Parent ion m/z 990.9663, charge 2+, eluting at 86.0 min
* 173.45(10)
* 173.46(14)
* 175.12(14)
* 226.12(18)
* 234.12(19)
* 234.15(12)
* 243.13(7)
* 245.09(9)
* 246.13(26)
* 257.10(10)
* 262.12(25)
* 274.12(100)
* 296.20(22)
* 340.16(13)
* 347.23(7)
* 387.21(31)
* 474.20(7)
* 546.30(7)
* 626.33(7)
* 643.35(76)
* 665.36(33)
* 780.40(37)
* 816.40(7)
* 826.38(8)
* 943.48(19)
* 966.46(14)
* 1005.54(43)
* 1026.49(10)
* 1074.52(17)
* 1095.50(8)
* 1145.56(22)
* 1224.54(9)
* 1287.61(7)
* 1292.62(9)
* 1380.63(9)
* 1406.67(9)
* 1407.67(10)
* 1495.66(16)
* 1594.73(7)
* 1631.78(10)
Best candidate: IC[+57.0215]IVDGVEEGEN[+0.9840]GNFLSK 98%
PTMs: carbamidomethylation on C2 and deamidation on N12; Molecular formula: C84H133N21O32S; Share of listed intensity explained: 43%; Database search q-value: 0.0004; From protein: Metallo-beta-lactamase domain protein (fprA, D5RFV7); Protein's organism: Fusobacterium nucleatum; Observed mass: 1979.918 Da; Order not shown by the fragments: I1-C2, G6-V7, G10-N12, G13-F15, S17-K18
Fragment ions: {"234.12": "NF-CO internal", "234.15": "y2+", "246.13": "a2+", "262.12": "NF internal", "274.12": "b2+", "347.23": "y3+", "387.21": "b3+", "665.36": "y6+", "966.46": "y9+", "1095.50": "y10+", "1224.54": "y11+", "1380.63": "y13+", "1495.66": "y14+", "1594.73": "y15+"}

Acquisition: Organism(s): Fusobacterium nucleatum subsp. nucleatum ATCC 23726. Gel band excision with in-gel trypsin digestion, or reduction/alkylation, acetone precipitation, Lys-C/trypsin digestion of total protein; nanoLC-MS/MS on Orbitrap Fusion ETD with EASY-nLC 1000; MaxQuant label-free quantification. Digestion: trypsin. Acquisition details: instrument Orbitrap Fusion, fragmentation HCD.